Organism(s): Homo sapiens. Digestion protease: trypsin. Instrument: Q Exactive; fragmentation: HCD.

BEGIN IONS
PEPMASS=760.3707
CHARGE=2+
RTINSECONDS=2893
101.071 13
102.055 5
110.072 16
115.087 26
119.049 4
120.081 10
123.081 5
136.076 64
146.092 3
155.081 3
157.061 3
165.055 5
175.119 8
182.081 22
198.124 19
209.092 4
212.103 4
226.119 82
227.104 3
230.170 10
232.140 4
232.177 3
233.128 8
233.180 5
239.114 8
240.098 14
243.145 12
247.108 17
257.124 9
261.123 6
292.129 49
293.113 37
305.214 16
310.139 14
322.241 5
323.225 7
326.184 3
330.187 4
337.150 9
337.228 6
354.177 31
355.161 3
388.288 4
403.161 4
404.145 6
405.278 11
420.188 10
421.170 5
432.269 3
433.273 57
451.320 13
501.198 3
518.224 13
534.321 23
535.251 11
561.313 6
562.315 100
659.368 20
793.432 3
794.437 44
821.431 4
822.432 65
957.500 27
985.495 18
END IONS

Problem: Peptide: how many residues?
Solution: The peptide has 9 residues.

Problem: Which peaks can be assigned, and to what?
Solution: 182.081 [y1 +Y], 310.139 [y2 +Q], 535.251 [y4 +PQ], 433.273 [b1 +(+304.21)-Q], 562.315 [b2 +E], 659.368 [b3 +P], 822.432 [b4 +Y], 985.495 [b5 +Y], 292.129 [y2-H2O], 293.113 [y2-NH3], 420.188 [y3-H2O], 421.170 [y3-NH3], 518.224 [y4-NH3], 405.278 [a1], 534.321 [a2], 794.437 [a4], 957.500 [a5], 198.124 [int. PQ-CO], 209.092 [int. EP-H2O], 226.119 [int. PQ], 227.104 [int. EP], 233.128 [int. PY-CO], 257.124 [int. QQ], 261.123 [int. PY], 354.177 [int. PQQ], 101.071 [imm(Q)], 102.055 [imm(E)], 136.076 [imm(Y)], 305.214 [whole tag]

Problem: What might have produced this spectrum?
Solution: (+304.21)-QEPYYPQQY
Assignment confidence: near certain, 99%
Other possibilities: -

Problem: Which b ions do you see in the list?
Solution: b1, b2, b3, b4 and b5.